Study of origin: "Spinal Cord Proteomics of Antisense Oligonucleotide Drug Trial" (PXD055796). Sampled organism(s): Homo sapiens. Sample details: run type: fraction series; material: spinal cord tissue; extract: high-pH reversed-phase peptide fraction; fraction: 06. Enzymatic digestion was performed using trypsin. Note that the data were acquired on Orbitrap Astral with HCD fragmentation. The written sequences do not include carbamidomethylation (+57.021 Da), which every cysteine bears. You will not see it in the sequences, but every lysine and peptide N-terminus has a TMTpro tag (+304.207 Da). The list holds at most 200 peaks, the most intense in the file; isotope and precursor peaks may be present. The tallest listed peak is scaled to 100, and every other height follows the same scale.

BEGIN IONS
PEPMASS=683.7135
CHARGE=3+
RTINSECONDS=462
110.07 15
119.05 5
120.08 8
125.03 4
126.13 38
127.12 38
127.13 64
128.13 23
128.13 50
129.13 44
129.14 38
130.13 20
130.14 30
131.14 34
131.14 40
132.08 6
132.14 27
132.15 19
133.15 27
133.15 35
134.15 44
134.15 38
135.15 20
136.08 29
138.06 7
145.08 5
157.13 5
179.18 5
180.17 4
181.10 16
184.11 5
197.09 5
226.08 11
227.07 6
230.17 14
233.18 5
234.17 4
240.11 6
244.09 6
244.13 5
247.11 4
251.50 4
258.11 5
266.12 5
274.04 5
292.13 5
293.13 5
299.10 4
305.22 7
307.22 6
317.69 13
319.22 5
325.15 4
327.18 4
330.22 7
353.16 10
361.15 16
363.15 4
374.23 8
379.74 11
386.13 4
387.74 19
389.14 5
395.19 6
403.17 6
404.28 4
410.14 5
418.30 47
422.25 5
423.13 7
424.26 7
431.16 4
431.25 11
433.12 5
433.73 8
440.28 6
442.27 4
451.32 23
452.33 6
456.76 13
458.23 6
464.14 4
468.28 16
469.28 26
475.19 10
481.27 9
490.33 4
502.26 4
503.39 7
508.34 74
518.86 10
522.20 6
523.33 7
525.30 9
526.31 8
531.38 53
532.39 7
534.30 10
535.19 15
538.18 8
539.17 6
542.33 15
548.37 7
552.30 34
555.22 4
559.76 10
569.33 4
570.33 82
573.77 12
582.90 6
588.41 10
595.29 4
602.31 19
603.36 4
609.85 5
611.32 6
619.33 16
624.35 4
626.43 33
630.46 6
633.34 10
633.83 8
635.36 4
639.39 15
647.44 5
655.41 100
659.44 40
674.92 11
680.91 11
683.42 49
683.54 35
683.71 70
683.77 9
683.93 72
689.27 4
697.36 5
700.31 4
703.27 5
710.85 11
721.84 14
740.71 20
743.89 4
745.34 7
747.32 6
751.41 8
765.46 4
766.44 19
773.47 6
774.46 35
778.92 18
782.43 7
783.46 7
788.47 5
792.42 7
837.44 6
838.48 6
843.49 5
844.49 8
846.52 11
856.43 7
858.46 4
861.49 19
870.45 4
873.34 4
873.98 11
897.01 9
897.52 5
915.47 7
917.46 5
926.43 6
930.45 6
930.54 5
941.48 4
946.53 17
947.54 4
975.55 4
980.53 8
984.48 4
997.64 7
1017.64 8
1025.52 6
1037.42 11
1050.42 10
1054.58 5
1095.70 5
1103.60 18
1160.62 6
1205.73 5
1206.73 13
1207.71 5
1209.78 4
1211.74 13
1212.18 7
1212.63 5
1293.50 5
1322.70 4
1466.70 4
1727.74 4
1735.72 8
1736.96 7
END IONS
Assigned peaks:
- 120.08: imm(F)
- 126.13: reporter ion
- 127.12: reporter ion
- 127.13: reporter ion
- 128.13: reporter ion
- 128.13: reporter ion
- 129.13: reporter ion
- 129.14: reporter ion
- 130.13: reporter ion
- 130.14: reporter ion
- 131.14: reporter ion
- 131.14: reporter ion
- 132.14: reporter ion
- 132.15: reporter ion
- 133.15: reporter ion
- 133.15: reporter ion
- 134.15: reporter ion
- 134.15: reporter ion
- 135.15: reporter ion
- 136.08: imm(Y)
- 305.22: cleaved tag
- 418.30: b1
- 451.32: y1
- 452.33: y1 13C
- 490.33: y2-H2O
- 503.39: a2
- 508.34: y2
- 531.38: b2
- 532.39: b2 13C
- 655.41: y3
- 659.44: b3
- 683.71: parent^3
- 765.46: y4-H2O
- 766.44: y4-NH3
- 774.46: b4
- 783.46: y4
- 843.49: b5-H2O
- 861.49: b5
- 946.53: y5
- 947.54: y5 13C
- 975.55: b6
- 1103.60: b7
Sequence: LIQDSNQYQFGK
Assignment confidence: 0.99
Lower-ranked matches: nothing close
Modified residues: only the fixed ones; Formula: C80[13C]14H147N19[15N]4O27; Cleavages seen: 11 of 11; From protein: Unconventional myosin-Vc (MYO5C, Q9NQX4); Residues: 724-735; Organism: Homo sapiens; Observed mass: 2048.119 Da; Residues whose order the peaks leave open: none